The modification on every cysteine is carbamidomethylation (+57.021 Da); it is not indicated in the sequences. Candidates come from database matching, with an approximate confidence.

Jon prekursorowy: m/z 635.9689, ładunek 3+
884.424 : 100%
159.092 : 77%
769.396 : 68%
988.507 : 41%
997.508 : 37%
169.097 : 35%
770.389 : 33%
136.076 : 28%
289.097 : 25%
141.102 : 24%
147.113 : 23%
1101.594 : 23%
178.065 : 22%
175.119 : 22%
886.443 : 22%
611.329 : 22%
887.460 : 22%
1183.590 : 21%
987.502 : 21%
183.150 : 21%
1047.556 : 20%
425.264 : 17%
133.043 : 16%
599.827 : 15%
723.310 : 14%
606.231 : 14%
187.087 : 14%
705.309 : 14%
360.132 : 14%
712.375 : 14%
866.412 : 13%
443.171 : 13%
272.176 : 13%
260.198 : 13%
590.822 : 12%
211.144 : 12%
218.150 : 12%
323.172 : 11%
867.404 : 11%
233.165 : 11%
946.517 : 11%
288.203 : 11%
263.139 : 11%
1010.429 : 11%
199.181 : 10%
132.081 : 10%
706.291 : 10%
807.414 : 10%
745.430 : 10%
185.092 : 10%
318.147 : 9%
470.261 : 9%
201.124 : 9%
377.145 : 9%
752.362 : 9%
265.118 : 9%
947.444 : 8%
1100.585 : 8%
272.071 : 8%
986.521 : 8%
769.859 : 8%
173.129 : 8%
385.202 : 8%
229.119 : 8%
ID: CQATYVWIDGTGEHLR
Probability correct: 0.99
Formula: C83H124N24O26S
Backbone bonds with an ion: 11 of 15
Fragment annotation: 175.119 (y1 +R), 288.203 (y2 +L), 425.264 (y3 +H), 611.329 (y5 +GE), 712.375 (y6 +T), 769.396 (y7 +G), 385.202 (y7²⁺), 884.424 (y8 +D), 997.508 (y9 +I), 1183.590 (y10 +W), 289.097 (b2 +CQ), 360.132 (b3 +A), 723.310 (b6 +TYV), 866.412 (y8-H2O), 867.404 (y8-NH3), 272.071 (b2-NH3), 443.171 (b4-H2O), 606.231 (b5-H2O), 705.309 (b6-H2O), 706.291 (b6-NH3), 133.043 (a1), 201.124 (ID-CO internal), 229.119 (ID internal), 263.139 (YV internal), 265.118 (TY internal), 136.076 (immonium Y), 159.092 (immonium W)

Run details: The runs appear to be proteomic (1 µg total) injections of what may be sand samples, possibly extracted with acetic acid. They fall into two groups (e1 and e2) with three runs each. Enzyme: trypsin. Fragmented using HCD.